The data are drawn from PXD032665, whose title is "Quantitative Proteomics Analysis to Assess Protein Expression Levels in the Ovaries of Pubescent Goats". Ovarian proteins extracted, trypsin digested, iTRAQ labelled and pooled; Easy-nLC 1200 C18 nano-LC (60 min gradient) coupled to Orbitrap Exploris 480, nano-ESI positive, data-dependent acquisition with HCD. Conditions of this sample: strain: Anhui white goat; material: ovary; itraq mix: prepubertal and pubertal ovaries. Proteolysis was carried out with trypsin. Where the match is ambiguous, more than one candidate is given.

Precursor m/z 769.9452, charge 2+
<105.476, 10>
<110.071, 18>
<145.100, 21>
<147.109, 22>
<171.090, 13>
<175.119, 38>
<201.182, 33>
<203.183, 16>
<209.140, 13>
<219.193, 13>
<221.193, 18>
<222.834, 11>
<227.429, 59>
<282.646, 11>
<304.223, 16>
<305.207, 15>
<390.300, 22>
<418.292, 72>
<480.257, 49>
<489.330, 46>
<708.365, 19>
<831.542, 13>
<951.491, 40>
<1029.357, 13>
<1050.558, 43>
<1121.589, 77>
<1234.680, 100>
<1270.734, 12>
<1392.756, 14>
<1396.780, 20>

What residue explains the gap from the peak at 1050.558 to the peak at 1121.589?
The distance between the peaks is 71.031, which fits the residue mass of alanine (A), 71.037.

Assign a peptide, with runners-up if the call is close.
(itraq8)-LAVGSVVESAFR
Probability: 0.99
Not ruled out: nothing close

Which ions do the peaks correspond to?
175.12 y_1, 480.26 y_4, 708.37 y_6, 951.49 y_9, 1050.56 y_10, 1121.59 y_11, 418.29 b_1, 489.33 b_2, 390.30 a_1

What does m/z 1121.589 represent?
m/z 1121.589 is due to y_11, that is, the last 11 residues (AVGSVVESAFR), charge 1+.